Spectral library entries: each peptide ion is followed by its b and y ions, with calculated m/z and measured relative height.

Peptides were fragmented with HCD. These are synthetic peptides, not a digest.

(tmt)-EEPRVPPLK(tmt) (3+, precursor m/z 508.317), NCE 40
293.710=18 [y3^2]
342.236=32 [y4^2]
359.213=45 [b1]
371.208=88 [b4^2]
376.276=39 [y1]
420.742=3 [b5^2]
469.269=4 [b6^2]
469.821=1 [y6^2]
488.255=100 [b2]
489.360=19 [y2]
517.795=2 [b7^2]
518.347=94 [y7^2]
574.337=3 [b8^2]
582.869=6 [y8^2]
585.308=5 [b3]
586.413=68 [y3]
683.465=79 [y4]
741.409=5 [b4]
782.534=11 [y5]
840.478=2 [b5]
1147.667=1 [b8]

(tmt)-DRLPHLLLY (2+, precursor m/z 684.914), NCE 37
182.081=2 [y1]
295.165=5 [y2]
345.197=6 [b1]
356.221=2 [b4^2]
424.751=100 [b5^2]
481.293=93 [b6^2]
501.298=11 [b2]
537.835=64 [b7^2]
594.377=13 [b8^2]
614.382=4 [b3]
711.435=4 [b4]
755.445=1 [y6]
848.494=21 [b5]
961.578=4 [b6]
1024.630=4 [y8]
1074.662=2 [b7]

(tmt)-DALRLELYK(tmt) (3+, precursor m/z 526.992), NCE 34
270.173=8 [y2^2]
326.715=6 [y3^2]
343.213=65 [b4^2]
345.197=35 [b1]
376.276=57 [y1]
391.237=12 [y4^2]
399.755=6 [b5^2]
416.234=18 [b2]
464.277=78 [b6^2]
520.819=16 [b7^2]
525.829=4 [y6^2]
529.318=20 [b3]
539.339=100 [y2]
582.371=8 [y7^2]
602.350=12 [b8^2]
617.890=78 [y8^2]
652.423=53 [y3]
781.466=33 [y4]
894.550=14 [y5]

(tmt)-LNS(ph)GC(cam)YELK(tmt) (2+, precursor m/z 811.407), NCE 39
343.254=65 [b1]
376.276=100 [y1]
457.297=43 [b2]
489.360=54 [y2]
618.402=28 [y3]
781.466=21 [y4]
941.496=7 [y5]
998.518=17 [y6]

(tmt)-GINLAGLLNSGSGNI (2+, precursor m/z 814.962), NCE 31
246.145=10 [y2]
287.192=4 [b1]
303.166=5 [y3]
400.276=12 [b2]
447.220=7 [y5]
514.319=14 [b3]
534.252=9 [y6]
627.403=21 [b4]
648.295=11 [y7]
698.440=57 [b5]
755.461=56 [b6]
761.379=9 [y8]
868.545=100 [b7]
981.629=65 [b8]
1095.672=34 [b9]
1182.704=12 [b10]
1239.726=10 [b11]
1326.758=8 [b12]